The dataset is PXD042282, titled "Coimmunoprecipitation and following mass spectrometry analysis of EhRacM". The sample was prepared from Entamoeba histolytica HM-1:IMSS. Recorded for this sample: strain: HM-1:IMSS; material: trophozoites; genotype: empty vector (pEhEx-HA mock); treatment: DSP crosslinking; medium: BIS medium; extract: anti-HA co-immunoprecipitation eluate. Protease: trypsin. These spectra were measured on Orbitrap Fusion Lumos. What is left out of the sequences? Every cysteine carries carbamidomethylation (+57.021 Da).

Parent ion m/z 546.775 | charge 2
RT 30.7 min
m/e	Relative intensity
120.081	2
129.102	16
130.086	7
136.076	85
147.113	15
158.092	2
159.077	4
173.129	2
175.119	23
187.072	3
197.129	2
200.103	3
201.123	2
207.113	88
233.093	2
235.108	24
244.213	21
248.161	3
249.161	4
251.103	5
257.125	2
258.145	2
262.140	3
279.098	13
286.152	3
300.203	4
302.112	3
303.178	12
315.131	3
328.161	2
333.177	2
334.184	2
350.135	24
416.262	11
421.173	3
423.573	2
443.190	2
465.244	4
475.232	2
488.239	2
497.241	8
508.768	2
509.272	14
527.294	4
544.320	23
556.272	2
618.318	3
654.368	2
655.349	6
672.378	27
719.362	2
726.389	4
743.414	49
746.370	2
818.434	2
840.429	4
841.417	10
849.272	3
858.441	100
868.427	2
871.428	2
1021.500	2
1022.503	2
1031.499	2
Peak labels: 175.119 -> y1, 303.178 -> y2, 416.262 -> y3, 544.320 -> y4, 672.378 -> y5, 743.414 -> y6, 858.441 -> y7, 1021.500 -> y8, 235.108 -> b2, 350.135 -> b3, 421.173 -> b4, 158.092 -> y1-NH3, 286.152 -> y2-NH3, 527.294 -> y4-NH3, 655.349 -> y5-NH3, 726.389 -> y6-NH3, 840.429 -> y7-H2O, 841.417 -> y7-NH3, 207.113 -> a2, 159.077 -> int. DA-CO, 187.072 -> int. DA, 200.103 -> int. AQ, 251.103 -> int. YD-CO, 257.125 -> int. QQ, 279.098 -> int. YD, 315.131 -> int. DAQ, 328.161 -> int. AQQ, 443.190 -> int. DAQQ, 136.076 -> imm Y, 1022.503 -> y8 iso1
Candidate sequences:
  AYDAQQIQR [confident, 99%]
Mods: none
Intensity explained: 79%
Backbone bonds with an ion: 8 of 8
From protein: Non-transporter ABC protein, putative (EHI_175440, C4M3B1)
Location: 446-454
Species: Entamoeba histolytica
Neutral mass: 1091.535 Da
Residues the ladder does not order: none